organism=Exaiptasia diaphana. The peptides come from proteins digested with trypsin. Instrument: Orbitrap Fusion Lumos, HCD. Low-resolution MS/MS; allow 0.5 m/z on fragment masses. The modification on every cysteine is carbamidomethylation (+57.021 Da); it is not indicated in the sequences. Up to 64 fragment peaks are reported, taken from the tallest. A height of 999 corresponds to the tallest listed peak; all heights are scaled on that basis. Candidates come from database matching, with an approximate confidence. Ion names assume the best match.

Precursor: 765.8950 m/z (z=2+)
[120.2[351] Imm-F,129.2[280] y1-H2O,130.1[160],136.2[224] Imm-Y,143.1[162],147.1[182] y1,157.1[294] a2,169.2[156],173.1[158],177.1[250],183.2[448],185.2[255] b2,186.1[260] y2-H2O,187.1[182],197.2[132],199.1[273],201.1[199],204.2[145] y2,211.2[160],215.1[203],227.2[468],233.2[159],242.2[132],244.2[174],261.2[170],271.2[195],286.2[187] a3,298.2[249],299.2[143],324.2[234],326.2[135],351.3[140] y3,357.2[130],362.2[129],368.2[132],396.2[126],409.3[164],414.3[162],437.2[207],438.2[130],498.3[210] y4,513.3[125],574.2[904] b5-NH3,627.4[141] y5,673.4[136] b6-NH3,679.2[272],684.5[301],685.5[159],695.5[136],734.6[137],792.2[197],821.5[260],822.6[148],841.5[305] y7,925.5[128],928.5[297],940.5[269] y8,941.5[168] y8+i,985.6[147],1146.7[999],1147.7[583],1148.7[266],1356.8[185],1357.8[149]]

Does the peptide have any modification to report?
No, nothing to report.

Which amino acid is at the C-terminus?
That is lysine (K).

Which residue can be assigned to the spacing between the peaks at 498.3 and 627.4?
The step is 129.1; glutamate (E) has residue mass 129.0 and matches it.

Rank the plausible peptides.
1. ALENYVTLEFFGK (confidence 0.99)

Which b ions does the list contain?
b2.